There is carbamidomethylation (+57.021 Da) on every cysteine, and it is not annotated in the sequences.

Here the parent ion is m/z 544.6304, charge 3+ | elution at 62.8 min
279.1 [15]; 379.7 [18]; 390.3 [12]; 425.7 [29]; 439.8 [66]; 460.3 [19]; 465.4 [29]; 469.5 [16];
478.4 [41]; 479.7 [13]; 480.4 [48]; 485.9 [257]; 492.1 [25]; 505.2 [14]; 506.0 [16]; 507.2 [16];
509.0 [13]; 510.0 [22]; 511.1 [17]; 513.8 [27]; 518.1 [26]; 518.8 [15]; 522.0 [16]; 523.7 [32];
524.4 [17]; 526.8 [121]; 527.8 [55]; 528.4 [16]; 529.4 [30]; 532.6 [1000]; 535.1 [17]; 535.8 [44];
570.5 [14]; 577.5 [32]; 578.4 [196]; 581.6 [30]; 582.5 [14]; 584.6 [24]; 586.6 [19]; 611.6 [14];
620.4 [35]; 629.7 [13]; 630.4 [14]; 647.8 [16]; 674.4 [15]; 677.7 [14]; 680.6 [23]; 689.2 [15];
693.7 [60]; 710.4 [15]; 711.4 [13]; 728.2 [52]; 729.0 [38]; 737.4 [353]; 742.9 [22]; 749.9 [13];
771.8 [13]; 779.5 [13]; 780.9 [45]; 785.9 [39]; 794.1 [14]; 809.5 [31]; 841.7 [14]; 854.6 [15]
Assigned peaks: 465.4 y3 | 578.4 y4 | 620.4 y10^2 | 737.4 y12^2 | 529.4 b5 | 478.4 b9^2 | 584.6 b11^2
Candidate: ASSFK[Label:13C(6)15N(2)]PTNNVIYFK[Label:13C(6)15N(2)], 99%
Modified residues: a heavy SILAC label on K5 and a heavy SILAC label on K14
Chemical formula: C64[13C]12H114N14[15N]4O21
Calculated monoisotopic mass: 1630.8690 Da
Matched intensity: 21%
Bonds covered: 6 of 13
Source protein: Putative phosphoesterase NWMN_0885 (NWMN_0885, A6QFM5)
Residues the ladder does not order: A1-S2, S3-F4, P6-N9, Y12-K14

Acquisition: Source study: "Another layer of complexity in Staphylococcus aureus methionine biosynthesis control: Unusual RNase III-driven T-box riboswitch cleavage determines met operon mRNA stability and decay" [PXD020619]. The sample originates from Staphylococcus aureus subsp. aureus str. Newman. Proteins were cut into peptides with trypsin. Fragmented using CID. Fragment tolerance: 0.5 m/z.